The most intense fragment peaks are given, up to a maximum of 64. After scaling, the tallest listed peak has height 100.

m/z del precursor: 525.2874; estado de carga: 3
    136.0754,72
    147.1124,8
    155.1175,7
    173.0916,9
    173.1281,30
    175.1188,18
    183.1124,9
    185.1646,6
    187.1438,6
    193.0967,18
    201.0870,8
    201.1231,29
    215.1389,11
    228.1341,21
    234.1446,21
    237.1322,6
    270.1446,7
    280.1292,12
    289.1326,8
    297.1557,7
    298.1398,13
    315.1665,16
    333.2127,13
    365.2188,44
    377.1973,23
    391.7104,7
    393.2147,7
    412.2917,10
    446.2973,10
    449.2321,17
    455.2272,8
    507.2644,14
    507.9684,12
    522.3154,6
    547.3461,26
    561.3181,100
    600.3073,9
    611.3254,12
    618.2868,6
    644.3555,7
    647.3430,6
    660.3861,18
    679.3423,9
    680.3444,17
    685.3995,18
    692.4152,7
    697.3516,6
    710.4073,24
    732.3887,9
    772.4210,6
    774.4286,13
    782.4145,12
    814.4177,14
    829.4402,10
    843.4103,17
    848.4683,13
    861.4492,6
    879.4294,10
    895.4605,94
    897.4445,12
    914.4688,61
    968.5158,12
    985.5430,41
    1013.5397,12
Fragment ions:
y1 +R	175.1188
y3 +AM	377.1973
y5 +LA	561.3181
y6 +V	660.3861
y7 +N	774.4286
b4	600.3073
b7 +LSN	914.4688
b8 +V	1013.5397
y2-NH3	289.1326
b6-H2O	782.4145
b6-H2O^2+	391.7104
b7-NH3	897.4445
a8	985.5430
internal-LSN-H2O	297.1557
internal-LSN	315.1665
Proposed peptide: (cam)-KREELSNVLAAMR
Confidence: outside chance, 25%
Next best: KRE(cam)ELSNVLAAMR (outside chance, 20%); KREE(cam)LSNVLAAMR (outside chance, 20%)
Neutral mass: 1572.840 Da

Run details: The sample under study is from Mus musculus. Sample conditions: strain: EGFP-SSC cell line; material: spermatogonial stem cell lysate; treatment: H3K9me2 peptide bait; time: 48 h differentiation co-culture; extract: biotin-streptavidin peptide pull-down, on-bead digest. Digestion protease: trypsin. The instrument was Orbitrap Fusion Lumos. Peaks come from MaxQuant's processed lists, in which most multiply charged fragments are given as 1+.